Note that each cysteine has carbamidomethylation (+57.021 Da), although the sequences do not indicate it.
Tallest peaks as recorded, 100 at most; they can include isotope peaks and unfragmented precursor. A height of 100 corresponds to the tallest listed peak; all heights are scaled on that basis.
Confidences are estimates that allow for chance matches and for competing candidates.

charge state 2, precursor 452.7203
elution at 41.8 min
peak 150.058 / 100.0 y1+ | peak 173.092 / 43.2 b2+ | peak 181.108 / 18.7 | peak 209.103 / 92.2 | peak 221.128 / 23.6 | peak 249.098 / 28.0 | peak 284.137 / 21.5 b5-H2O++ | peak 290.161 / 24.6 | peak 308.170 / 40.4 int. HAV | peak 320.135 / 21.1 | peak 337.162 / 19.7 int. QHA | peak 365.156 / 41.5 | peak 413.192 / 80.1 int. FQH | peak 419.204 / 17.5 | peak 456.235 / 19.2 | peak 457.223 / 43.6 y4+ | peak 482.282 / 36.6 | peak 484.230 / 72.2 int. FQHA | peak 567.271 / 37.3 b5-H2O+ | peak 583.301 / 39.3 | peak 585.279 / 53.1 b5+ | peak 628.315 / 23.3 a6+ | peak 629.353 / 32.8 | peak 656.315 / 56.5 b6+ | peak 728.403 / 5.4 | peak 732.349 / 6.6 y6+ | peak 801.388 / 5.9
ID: ATFQHAVM
Posterior probability: 98%
Mods: none; Formula: C40H61N11O11S; Calculated monoisotopic mass: 903.4273 Da; Precursor mass error: -1.4 ppm; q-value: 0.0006; Source protein: Albumin 1 (alb1, P21848); Position in protein: 201-208; Protein's organism: Salmo salar; Cleavage: one end was not made by the enzyme; Stretches of unproven order: A1-T2, F3-Q4

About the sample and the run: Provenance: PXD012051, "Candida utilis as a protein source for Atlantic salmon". Biological source: Salmo salar. The sample: material: blood plasma. Digestion was done with trypsin. These spectra were measured on Q Exactive.